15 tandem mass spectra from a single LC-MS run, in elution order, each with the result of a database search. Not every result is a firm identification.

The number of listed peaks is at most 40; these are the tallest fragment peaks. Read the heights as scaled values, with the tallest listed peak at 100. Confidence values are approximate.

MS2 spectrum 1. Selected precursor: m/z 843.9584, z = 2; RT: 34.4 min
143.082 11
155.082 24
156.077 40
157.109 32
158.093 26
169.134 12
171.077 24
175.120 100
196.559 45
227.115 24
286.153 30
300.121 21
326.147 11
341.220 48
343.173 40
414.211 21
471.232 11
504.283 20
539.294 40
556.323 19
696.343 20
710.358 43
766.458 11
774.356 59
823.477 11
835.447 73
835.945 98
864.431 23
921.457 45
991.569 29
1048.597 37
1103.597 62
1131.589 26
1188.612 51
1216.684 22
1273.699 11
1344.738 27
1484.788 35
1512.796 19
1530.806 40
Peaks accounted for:
175.120: y1 +R
556.323: y6
766.458: y8 +PI
823.477: y9 +G
991.569: y11 +PA
1048.597: y12 +G
1216.684: y14 +PA
1273.699: y15 +G
1344.738: y16 +A
1530.806: y18 +GE
343.173: b3 +RGE
414.211: b4 +A
471.232: b5 +G
696.343: b8 +PAG
864.431: b10 +PA
921.457: b11 +G
1131.589: b13 +PI
1188.612: b14 +G
1512.796: b18
157.109: y1-18
158.093: y1-17
286.153: y3-17
539.294: y6-17
326.147: b3-17
1103.597: a13
835.447: parent-17^2
155.082: internal GP
835.945: parent-17^2 iso1
Interpretation: RGEAGPAGPAGPIGPVGAR, 0.99
Modifications: none
Precursor error: +3.6 ppm
Matched intensity: 71%
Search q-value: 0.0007
Protein match: Collagen type I alpha 1 chain (COL1A1, A0A9L0RB71)
Organism: Equus caballus
Specificity: one end was not made by the enzyme

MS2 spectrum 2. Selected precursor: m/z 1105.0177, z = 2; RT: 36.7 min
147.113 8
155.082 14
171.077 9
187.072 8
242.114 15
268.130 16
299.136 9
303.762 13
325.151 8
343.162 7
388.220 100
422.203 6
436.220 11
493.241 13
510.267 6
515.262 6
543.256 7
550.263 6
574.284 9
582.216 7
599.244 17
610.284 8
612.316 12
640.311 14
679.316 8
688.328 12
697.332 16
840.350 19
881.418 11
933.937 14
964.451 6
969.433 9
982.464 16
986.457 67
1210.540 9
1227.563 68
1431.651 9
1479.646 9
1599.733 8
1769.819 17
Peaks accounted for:
147.113: y1 +K
388.220: y4 +P[Oxidation]GA
574.284: y6 +GE
688.328: y7 +N
986.457: y10 +P[Oxidation]GQ
1227.563: y13 +P[Oxidation]GA
1431.651: y15 +GF
1599.733: y17 +PA
1769.819: y19 +P[Oxidation]G
933.937: y20^2 +P
187.072: b2 +GE
343.162: b4 +VG
610.284: b7 +PP[Oxidation]G
982.464: b11
969.433: y10-17
1210.540: y13-17
268.130: b3-18
325.151: b4-18
422.203: b5-18
964.451: b11-18
155.082: internal GP
171.077: internal P[Oxidation]G
242.114: internal P[Oxidation]GA
299.136: internal P[Oxidation]GQ
436.220: internal PP[Oxidation]GPA
493.241: internal PP[Oxidation]GPAG
543.256: internal P[Oxidation]GPAGF
599.244: internal P[Oxidation]GQNGE
Interpretation: GEVGPP[Oxidation]GPAGFP[Oxidation]GAP[Oxidation]GQNGEP[Oxidation]GAK, 0.40 or something unlisted, 0.60

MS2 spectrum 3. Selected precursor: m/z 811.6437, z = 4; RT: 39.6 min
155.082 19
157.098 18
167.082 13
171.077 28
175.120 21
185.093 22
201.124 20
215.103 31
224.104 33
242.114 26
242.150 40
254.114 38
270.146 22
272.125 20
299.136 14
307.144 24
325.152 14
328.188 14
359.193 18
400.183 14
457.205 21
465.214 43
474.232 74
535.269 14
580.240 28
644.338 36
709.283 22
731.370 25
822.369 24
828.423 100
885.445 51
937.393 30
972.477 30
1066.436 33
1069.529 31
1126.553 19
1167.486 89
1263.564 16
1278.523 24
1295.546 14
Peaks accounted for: none
Interpretation: no peptide assigned

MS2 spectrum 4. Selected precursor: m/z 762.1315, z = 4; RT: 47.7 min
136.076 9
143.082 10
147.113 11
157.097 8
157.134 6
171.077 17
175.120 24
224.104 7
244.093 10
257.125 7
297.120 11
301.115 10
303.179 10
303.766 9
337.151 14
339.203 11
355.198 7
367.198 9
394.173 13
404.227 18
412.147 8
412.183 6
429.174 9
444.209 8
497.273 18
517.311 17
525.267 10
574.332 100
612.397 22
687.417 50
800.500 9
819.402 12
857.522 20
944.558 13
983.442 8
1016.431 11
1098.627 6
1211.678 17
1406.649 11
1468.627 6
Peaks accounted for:
175.120: y1 +R
303.179: y3 +GA
404.227: y4 +T
517.311: y5 +I
574.332: y6 +G
687.417: y7 +I
800.500: y8 +L
857.522: y9 +G
944.558: y10 +S
1098.627: y12 +GP
1211.678: y13 +P[Oxidation]
244.093: b3 +GDA
301.115: b4 +G
429.174: b5 +Q
1468.627: b16
412.147: b5-17
143.082: internal P[Oxidation]G-28
157.097: internal GV
171.077: internal P[Oxidation]G
257.125: internal AGQ
355.198: internal PSGL
367.198: internal PP[Oxidation]GV
412.183: internal P[Oxidation]GP[Oxidation]Q
525.267: internal P[Oxidation]GPSGL
Interpretation: GDAGQP[Oxidation]GEKGSP[Oxidation]GP[Oxidation]QGPP[Oxidation]GVP[Oxidation]GPSGLIGITGAR, 0.30 or something unlisted, 0.70

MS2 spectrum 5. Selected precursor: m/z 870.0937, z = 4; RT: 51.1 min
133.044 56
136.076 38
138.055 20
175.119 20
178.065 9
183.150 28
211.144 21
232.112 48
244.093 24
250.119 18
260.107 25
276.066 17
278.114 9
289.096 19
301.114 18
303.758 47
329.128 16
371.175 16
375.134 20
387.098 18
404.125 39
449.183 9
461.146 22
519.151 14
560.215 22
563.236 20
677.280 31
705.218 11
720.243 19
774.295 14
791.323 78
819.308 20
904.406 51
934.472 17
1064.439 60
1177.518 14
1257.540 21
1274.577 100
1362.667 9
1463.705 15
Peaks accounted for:
175.119: y1 +R
563.236: y4 +C[Carbamidomethyl]NN
677.280: y5 +N
791.323: y6 +N
904.406: y7 +L
1064.439: y8 +C[Carbamidomethyl]
1177.518: y9 +L
1274.577: y10 +P
260.107: b2 +C[Carbamidomethyl]V
375.134: b3 +D
560.215: b5 +GQ
720.243: b6 +C[Carbamidomethyl]
819.308: b7 +V
774.295: y6-17
1257.540: y10-17
133.044: a1
232.112: a2
183.150: internal PL-28
211.144: internal PL
244.093: internal QD
276.066: internal DC[Carbamidomethyl]
289.096: internal QC[Carbamidomethyl]
301.114: internal DGQ
371.175: internal PLC[Carbamidomethyl]
404.125: internal C[Carbamidomethyl]QD
461.146: internal DGQC[Carbamidomethyl]
519.151: internal EDC[Carbamidomethyl]N
Interpretation: C[Carbamidomethyl]VDGQC[Carbamidomethyl]VC[Carbamidomethyl]QDGFAGEDC[Carbamidomethyl]NEPLC[Carbamidomethyl]LNNC[Carbamidomethyl]NNR isolated at M+2, 0.85 or something unlisted, 0.15
Modifications: carbamidomethylation on C1, carbamidomethylation on C6, carbamidomethylation on C8, carbamidomethylation on C17, carbamidomethylation on C22 and carbamidomethylation on C26
Matched intensity: 78%
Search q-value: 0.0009
Protein match: Tenascin (TNC, A0A3Q2HD92)
Organism: Equus caballus

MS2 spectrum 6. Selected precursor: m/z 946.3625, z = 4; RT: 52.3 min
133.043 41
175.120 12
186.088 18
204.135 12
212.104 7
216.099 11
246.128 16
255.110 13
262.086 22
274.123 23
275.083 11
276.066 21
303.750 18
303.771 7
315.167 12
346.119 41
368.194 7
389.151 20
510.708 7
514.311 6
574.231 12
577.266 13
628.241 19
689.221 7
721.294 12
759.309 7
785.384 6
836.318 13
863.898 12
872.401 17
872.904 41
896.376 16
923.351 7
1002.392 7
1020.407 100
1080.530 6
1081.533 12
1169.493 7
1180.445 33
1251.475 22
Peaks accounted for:
204.135: y2 +GK
721.294: y6
836.318: y7 +D
923.351: y8 +S
1020.407: y9 +P
510.708: y9^2
1180.445: y10 +C[Carbamidomethyl]
1251.475: y11 +A
186.088: b2 +GQ
346.119: b3 +C[Carbamidomethyl]
574.231: b5 +LD
759.309: b7 +GQ
315.167: y3-17
1002.392: y9-18
216.099: internal SQ
246.128: internal C[Carbamidomethyl]L-28
274.123: internal C[Carbamidomethyl]L
275.083: internal C[Carbamidomethyl]N
276.066: internal C[Carbamidomethyl]D
389.151: internal C[Carbamidomethyl]LD
689.221: internal PSDC[Carbamidomethyl]ND
133.043: Imm-C(cam)
Interpretation: GQC[Carbamidomethyl]LDGQC[Carbamidomethyl]LC[Carbamidomethyl]DEGFTGEDC[Carbamidomethyl]SQLAC[Carbamidomethyl]PSDC[Carbamidomethyl]NDQGK isolated at M+1, 0.70 or GQC[Carbamidomethyl]LDGQC[Carbamidomethyl]LC[Carbamidomethyl]DEGFTGEDC[Carbamidomethyl]SQ[Deamidated]LAC[Carbamidomethyl]PSDC[Carbamidomethyl]NDQGK, 0.20
Protein match: Tenascin (TNC, A0A3Q2HD92)
Organism: Equus caballus

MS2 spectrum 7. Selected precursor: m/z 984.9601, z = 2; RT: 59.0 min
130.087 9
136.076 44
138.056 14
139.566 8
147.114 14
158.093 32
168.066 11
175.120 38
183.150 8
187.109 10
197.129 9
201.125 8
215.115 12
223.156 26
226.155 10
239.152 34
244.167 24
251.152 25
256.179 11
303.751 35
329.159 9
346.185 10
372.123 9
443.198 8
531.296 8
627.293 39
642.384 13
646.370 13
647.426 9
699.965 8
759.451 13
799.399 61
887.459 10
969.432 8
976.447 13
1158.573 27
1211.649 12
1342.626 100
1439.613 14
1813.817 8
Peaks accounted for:
175.120: y1 +R
346.185: y3 +NG
1342.626: y12
799.399: y14^2 +VR
372.123: b3 +C[Pyro-carbamidomethyl]ID
627.293: b5 +VR
1439.613: b12
158.093: y1-17
215.115: y2-17
329.159: y3-17
976.447: parent-17^2
256.179: internal VR
136.076: Imm-Y
Interpretation: C[Pyro-carbamidomethyl]IDVRPGYC[Carbamidomethyl]YTALANGR, 0.40 or something unlisted, 0.60

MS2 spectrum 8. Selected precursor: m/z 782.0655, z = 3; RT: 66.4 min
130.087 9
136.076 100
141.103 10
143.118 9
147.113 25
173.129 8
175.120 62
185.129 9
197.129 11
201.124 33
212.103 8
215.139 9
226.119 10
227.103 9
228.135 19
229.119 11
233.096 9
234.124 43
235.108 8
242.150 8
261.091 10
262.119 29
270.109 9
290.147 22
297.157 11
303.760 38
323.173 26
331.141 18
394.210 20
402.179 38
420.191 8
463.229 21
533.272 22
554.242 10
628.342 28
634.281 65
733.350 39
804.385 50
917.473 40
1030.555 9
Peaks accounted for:
175.120: y1 +R
290.147: y2 +D
634.281: y6
733.350: y7 +V
804.385: y8 +A
917.473: y9 +L
1030.555: y10 +I
262.119: b2 +NF
420.191: b4 +SA
533.272: b5 +I
331.141: b3-18
402.179: b4-18
628.342: b6-18
234.124: a2
185.129: internal AI
212.103: internal NP
226.119: internal PQ
228.135: internal IN
235.108: internal FS
297.157: internal PQA
323.173: internal PPQ
394.210: internal PPQA
554.242: internal PPQAC[Carbamidomethyl]
Interpretation: NFSAIINPPQAC[Carbamidomethyl]ILAVGASEDR isolated at M+1, 0.80 or NFSAIIN[Deamidated]PPQAC[Carbamidomethyl]ILAVGASEDR, 0.05 or something unlisted, 0.15

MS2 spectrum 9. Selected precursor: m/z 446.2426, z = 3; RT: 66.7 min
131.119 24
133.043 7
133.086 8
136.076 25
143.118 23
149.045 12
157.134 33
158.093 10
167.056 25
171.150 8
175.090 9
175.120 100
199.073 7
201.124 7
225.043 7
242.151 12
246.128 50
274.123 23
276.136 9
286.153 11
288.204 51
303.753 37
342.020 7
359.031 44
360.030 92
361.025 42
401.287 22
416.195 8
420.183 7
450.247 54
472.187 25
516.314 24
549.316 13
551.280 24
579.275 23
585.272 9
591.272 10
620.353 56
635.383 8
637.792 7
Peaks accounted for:
175.120: y1 +R
450.247: y3 +FQ
549.316: y4 +V
620.353: y5 +A
274.123: b2 +C[Carbamidomethyl]I
158.093: y1-17
286.153: y2-17
472.187: b4-18
585.272: b5-18
133.043: a1
246.128: a2
Interpretation: C[Carbamidomethyl]IESLIAVFQR isolated at M+1, 0.99
Modifications: carbamidomethylation on C1
Matched intensity: 37%
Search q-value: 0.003
Protein match: Protein S100 (S100A11, F7BND9)
Organism: Equus caballus

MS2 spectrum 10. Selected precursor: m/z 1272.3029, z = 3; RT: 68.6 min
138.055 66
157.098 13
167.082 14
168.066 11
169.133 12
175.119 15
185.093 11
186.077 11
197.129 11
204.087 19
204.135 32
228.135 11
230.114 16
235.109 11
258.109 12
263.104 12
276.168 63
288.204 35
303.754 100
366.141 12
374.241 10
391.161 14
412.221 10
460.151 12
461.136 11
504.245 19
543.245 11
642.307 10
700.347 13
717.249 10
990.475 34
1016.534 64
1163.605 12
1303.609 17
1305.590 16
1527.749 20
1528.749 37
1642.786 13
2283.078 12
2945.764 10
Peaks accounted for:
175.119: y1 +R
276.168: y2 +T
1016.534: y10
1163.605: y11 +F
263.104: b2 +DF
391.161: b3 +Q
504.245: b4 +L
235.109: a2
228.135: internal GVA
Interpretation: DFQLFKDGVAQ[Deamidated]EPVQVGSPTIEHQFPLGAVTSDTR, 0.15 or DFQLFKDGVAQEPVQVGSPTIEHQ[Deamidated]FPLGAVTSDTR, 0.15 or DFQLFKDGVAQEPVQ[Deamidated]VGSPTIEHQFPLGAVTSDTR, 0.15 or DFQLFKDGVAQEPVQVGSPTIEHQFPLGAVTSDTR isolated at M+1, 0.10 or something unlisted, 0.45

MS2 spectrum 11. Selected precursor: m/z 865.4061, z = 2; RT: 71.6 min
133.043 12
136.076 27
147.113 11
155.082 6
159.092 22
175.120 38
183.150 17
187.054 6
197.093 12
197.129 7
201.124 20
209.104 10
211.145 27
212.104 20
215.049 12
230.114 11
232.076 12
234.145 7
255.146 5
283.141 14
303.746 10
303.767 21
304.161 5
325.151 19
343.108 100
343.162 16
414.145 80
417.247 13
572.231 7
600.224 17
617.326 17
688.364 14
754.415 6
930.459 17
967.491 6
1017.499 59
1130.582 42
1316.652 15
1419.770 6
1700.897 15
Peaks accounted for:
175.120: y1 +R
304.161: y2 +E
417.247: y3 +L
617.326: y5 +AE
688.364: y6 +A
930.459: y8 +NQ
1017.499: y9 +S
1130.582: y10 +L
1316.652: y11 +W
232.076: b2 +C[Carbamidomethyl]A
343.108: b3 +Q[Ammonia-loss]
414.145: b4 +A
600.224: b5 +W
133.043: a1
572.231: a5
201.124: internal LS
159.092: Imm-W
Interpretation: C[Carbamidomethyl]AQ[Ammonia-loss]AWLSNQAAELER, 0.75 or something unlisted, 0.25

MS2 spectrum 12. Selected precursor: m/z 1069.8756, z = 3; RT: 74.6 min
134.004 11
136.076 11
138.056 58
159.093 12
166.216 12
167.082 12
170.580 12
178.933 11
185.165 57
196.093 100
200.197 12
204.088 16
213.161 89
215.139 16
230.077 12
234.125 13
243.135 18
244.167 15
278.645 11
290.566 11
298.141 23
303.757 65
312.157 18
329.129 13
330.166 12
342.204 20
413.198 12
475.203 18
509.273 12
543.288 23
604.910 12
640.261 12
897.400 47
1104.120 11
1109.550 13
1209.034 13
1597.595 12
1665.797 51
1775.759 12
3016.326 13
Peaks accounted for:
543.288: y5
897.400: y8 +GC[Carbamidomethyl]H
1109.550: y10 +LV
1665.797: y16
213.161: b2 +VL
342.204: b3 +E
185.165: a2
312.157: internal LDT-18
330.166: internal LDT
Interpretation: VLELDTLVDNLSIDPSSGDILVGC[Carbamidomethyl]HPNGQK isolated at M+2, 0.35 or VLELDTLVDN[Deamidated]LSIDPSSGDILVGC[Carbamidomethyl]HPNGQK isolated at M+1, 0.25 or something unlisted, 0.40

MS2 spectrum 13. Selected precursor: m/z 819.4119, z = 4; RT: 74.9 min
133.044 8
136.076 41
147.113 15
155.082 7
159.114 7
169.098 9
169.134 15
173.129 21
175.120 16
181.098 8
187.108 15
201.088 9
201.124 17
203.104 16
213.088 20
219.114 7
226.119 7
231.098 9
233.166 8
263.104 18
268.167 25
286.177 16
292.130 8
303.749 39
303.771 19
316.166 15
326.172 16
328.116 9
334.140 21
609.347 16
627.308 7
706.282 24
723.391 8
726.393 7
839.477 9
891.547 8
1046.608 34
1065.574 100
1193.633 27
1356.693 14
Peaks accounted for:
175.120: y1 +R
726.393: y5
839.477: y6 +L
1065.574: y8 +PE
1193.633: y9 +Q
1356.693: y10 +Y
187.108: b2 +VS
286.177: b3 +V
169.098: b2-18
268.167: b3-18
159.114: a2
155.082: internal GP
201.088: internal EA
219.114: internal AF
226.119: internal QP
263.104: internal FD
292.130: internal YQ
326.172: internal PVE
334.140: internal AFD
136.076: Imm-Y
Interpretation: VSVVANTPSGPVEAFDFAEYQPELFEKFR isolated at M+1, 0.85 or something unlisted, 0.15
Modifications: none
Matched intensity: 55%
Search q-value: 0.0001
Protein match: Collagen alpha-3(VI) chain (COL6A3, A0A5F5PTP6)
Organism: Equus caballus

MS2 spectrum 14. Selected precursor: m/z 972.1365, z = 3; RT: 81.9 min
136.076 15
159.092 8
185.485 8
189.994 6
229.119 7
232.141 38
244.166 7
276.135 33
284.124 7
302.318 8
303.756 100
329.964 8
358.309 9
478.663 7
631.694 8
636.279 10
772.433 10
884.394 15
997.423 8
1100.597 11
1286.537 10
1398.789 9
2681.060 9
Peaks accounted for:
232.141: y2 +GR
636.279: y6
884.394: y8 +FT
1286.537: y12
997.423: y9-18
284.124: internal GPE
Interpretation: LFENQLTGPESIANIGDVMFTGTMDGR isolated at M+1, 0.55 or something unlisted, 0.45

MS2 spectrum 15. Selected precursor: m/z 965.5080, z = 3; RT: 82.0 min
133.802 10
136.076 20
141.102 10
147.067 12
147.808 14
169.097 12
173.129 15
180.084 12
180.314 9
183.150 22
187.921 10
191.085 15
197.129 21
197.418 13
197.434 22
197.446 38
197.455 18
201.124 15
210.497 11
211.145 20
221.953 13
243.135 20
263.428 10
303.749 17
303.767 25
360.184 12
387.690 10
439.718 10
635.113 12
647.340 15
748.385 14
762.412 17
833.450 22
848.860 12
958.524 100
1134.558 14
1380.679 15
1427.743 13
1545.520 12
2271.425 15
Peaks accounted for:
647.340: y7
748.385: y8 +T
958.524: y10 +PL
169.097: b2 +AP
762.412: b8
833.450: b9 +A
1380.679: b14
201.124: y2-17
1134.558: b12-18
141.102: a2
Interpretation: APPATNPLATMSVELEEALPLTTAEGAAK isolated at M+1, 0.90
Modifications: none
Matched intensity: 34%
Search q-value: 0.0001
Protein match: H1.10 linker histone (H1-10, A0A9L0RBP9)
Organism: Equus caballus

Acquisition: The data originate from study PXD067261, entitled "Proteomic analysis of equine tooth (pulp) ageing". Source species: Equus caballus. Label-free proteomics of horse cheek tooth dental pulp to characterise protein changes with ageing and dental disease. Teeth came from mature adult, old healthy and diseased (apical infection) horses, with old healthy teeth as age-matched controls for disease. Proteins were digested with trypsin. MS used: Q Exactive HF.